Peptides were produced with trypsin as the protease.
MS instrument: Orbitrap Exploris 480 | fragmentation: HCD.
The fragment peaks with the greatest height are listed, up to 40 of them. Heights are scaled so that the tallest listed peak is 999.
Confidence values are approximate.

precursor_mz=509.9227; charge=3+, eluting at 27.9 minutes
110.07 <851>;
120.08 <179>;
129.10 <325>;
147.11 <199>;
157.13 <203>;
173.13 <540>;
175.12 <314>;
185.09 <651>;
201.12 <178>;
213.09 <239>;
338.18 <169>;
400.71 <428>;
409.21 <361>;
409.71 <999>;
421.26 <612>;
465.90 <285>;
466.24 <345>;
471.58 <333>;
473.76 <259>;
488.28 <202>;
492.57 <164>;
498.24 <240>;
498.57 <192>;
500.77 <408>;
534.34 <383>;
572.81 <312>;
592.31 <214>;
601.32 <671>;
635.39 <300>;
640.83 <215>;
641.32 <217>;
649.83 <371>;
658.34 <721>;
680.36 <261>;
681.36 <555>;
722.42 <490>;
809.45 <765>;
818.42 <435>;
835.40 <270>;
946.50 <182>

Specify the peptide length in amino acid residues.
The peptide is 14 residues long.

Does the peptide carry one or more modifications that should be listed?
No.

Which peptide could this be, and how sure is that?
DPNGPTHSSTLFVR, probability 99%

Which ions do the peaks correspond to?
110.07 Imm-H, 120.08 Imm-F, 175.12 y1, 185.09 a2, 213.09 b2, 421.26 y3, 471.58 y13^3, 473.76 y8^2, 534.34 y4, 572.81 y10^2, 592.31 y11-18^2, 601.32 y11^2, 635.39 y5, 649.83 y12-17^2, 658.34 y12^2, 722.42 y6, 809.45 y7, 946.50 y8